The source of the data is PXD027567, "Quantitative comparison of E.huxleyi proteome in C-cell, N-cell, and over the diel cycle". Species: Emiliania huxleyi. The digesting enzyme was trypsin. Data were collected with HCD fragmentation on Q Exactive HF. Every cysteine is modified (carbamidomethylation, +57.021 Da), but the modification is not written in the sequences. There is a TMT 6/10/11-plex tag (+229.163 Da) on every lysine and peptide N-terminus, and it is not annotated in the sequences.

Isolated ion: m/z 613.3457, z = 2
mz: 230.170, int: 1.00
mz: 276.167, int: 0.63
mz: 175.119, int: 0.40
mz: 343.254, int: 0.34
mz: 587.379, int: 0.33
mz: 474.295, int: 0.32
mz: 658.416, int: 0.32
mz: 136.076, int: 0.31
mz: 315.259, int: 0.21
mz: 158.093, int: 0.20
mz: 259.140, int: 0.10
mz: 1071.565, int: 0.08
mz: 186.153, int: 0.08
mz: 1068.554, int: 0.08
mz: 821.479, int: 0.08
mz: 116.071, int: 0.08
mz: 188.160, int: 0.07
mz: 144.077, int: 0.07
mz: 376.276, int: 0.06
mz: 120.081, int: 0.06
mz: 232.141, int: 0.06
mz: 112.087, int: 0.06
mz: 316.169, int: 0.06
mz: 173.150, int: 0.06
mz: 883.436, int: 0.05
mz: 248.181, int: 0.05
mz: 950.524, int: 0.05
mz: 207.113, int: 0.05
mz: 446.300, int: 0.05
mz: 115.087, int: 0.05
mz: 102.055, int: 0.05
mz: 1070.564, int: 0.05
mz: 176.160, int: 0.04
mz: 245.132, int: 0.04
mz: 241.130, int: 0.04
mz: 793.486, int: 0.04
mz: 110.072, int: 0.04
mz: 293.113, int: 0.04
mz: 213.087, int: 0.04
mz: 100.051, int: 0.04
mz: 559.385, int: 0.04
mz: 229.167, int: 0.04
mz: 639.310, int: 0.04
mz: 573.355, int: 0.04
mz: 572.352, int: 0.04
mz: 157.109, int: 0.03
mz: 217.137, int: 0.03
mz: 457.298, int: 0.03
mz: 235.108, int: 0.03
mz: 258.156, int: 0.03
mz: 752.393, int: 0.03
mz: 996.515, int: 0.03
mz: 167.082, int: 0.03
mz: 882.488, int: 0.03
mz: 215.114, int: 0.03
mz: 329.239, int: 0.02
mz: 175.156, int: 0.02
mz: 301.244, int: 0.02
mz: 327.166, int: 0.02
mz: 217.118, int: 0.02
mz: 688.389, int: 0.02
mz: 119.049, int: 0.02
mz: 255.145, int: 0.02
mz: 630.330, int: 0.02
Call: LMLAYETR, 99%
Molecular formula: C52[13C]4H93N12[15N]O15S | Precursor error: +2.4 ppm | Bonds covered: 7 of 7 | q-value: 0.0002 | Observed mass: 1224.677 Da
Assigned peaks:
mz,ion
102.06,imm E
112.09,imm R-17
136.08,imm Y
157.11,y1-18
158.09,y1-17
175.12,y1
207.11,internal-AY-28
217.14,internal-ML-28
230.17,tag ion
235.11,internal-AY
245.13,internal-ML
258.16,y2-18
259.14,y2-17
276.17,y2
293.11,internal-YE
315.26,a1
316.17,internal-MLA
343.25,b1
446.30,a2
474.30,b2
559.39,a3
587.38,b3
639.31,y5
658.42,b4
752.39,y6
793.49,a5
821.48,b5
883.44,y7
950.52,b6